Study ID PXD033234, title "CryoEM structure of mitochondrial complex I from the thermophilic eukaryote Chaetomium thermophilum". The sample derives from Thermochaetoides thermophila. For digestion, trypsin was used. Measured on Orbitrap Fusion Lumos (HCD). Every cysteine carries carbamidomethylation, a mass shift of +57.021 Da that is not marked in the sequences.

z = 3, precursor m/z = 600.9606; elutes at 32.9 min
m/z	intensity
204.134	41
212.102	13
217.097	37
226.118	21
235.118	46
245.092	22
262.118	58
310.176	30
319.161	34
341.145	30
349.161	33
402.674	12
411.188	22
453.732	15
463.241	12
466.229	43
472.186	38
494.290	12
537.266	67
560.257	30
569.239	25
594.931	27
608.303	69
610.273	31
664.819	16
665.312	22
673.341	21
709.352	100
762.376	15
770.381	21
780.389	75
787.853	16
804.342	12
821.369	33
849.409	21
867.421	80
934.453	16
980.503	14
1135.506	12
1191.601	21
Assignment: FNPHNPNLSATAAFDGK
Match confidence: high
Next best: none
Modified residues: none; Molecular formula: C80H117N23O25; Monoisotopic mass: 1799.8591 Da; Mass error: +0.5 ppm; Share of listed intensity explained: 75%; Bonds covered: 11 of 16; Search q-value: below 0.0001; From protein: Protein transport protein SEC31 (CTHT_0002660, G0RZE3); Residues: 305-321; Protein's organism: Chaetomium thermophilum; Order not shown by the fragments: F1-N2, P3-N5, P6-N7, G16-K17
Labelled peaks:
y(2): 204.134
int(NP): 212.102
int(PH): 235.118
b(2)-NH3: 245.092
b(2): 262.118
y(3): 319.161
int(NPH): 349.161
b(7)-NH3^2: 402.674
b(7)^2: 411.188
y(4): 466.229
y(5): 537.266
int(PHNPN): 560.257
y(6): 608.303
b(5): 610.273
int(PHNPNL): 673.341
y(7): 709.352
y(8)-H2O: 762.376
y(15)^2: 770.381
y(8): 780.389
b(7)-NH3: 804.342
b(7): 821.369
y(9)-H2O: 849.409
y(9): 867.421
b(8): 934.453
y(10): 980.503
y(12): 1191.601